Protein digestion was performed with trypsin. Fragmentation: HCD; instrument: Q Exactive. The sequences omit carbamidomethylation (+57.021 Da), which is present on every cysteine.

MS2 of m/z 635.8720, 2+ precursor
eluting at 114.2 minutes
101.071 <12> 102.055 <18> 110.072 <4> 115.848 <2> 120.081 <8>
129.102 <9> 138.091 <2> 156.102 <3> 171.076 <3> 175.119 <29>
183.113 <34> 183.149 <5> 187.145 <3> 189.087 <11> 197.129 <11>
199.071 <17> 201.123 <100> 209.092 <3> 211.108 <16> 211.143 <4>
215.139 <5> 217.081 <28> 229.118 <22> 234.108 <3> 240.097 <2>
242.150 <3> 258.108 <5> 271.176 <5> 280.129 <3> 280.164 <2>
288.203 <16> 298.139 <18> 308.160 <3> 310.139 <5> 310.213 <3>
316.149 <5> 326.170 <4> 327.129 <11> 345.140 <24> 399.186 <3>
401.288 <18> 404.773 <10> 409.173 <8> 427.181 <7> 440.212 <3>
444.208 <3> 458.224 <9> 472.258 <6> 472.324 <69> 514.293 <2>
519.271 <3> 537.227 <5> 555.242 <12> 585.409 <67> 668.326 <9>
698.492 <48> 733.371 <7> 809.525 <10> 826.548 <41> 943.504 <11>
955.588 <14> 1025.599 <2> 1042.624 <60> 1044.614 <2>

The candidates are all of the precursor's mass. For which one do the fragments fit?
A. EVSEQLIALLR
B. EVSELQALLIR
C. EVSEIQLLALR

(A)
Matched b and y ions per candidate: 11 for A, 9 for B and 9 for C.

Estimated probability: 0.99
Explained peaks: {"immonium Q": 101.071, "a1": 102.055, "y1": 175.119, "internal-SE-CO": 189.087, "internal-SE-H2O": 199.071, "a2": 201.123, "b2-H2O": 211.108, "internal-SE": 217.081, "b2": 229.118, "internal-EQ-H2O": 240.097, "internal-QL": 242.150, "internal-EQ": 258.108, "y2-NH3": 271.176, "y2": 288.203, "b3-H2O": 298.139, "b3": 316.149, "internal-SEQ-H2O": 327.129, "internal-SEQ": 345.140, "y3": 401.288, "b4-H2O": 427.181, "internal-VSEQ": 444.208, "internal-SEQL": 458.224, "y4": 472.324, "b5-H2O": 555.242, "y5": 585.409, "b6-H2O": 668.326, "y6": 698.492, "y7-NH3": 809.525, "y7": 826.548, "y8": 955.588, "y9-NH3": 1025.599, "y9": 1042.624}